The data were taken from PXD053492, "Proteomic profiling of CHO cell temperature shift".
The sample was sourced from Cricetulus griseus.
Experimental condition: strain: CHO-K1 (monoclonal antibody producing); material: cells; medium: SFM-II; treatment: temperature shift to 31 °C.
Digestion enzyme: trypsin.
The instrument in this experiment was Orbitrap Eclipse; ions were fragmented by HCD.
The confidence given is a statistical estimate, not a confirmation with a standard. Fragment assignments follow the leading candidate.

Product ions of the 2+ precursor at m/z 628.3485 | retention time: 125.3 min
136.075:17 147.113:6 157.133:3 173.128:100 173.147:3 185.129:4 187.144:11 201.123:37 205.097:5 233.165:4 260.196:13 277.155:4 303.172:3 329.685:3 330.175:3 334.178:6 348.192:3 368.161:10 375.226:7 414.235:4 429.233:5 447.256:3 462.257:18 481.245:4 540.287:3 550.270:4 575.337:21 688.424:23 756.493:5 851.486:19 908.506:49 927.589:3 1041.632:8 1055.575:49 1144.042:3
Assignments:
147.113: y1
260.196: y2
375.226: y3
462.257: y4
575.337: y5
688.424: y6
851.486: y7
908.506: y8
1055.575: y9
201.123: b2
348.192: b3
550.270: b5-H2O
173.128: a2
205.097: int. FG
277.155: int. YL
334.178: int. GYL
368.161: int. FGY
429.233: int. LLSD
481.245: int. LFGY
136.075: Y immonium
Ranking:
  SLFGYLLSDLK (confidence 0.99)
Modifications: none; Molecular formula: C60H94N12O17; Calculated monoisotopic mass: 1254.6860 Da; Error: -2.8 ppm; Matched intensity: 86%; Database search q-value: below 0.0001; Taxon: Cricetulus griseus; Residues the ladder does not order: S1-L2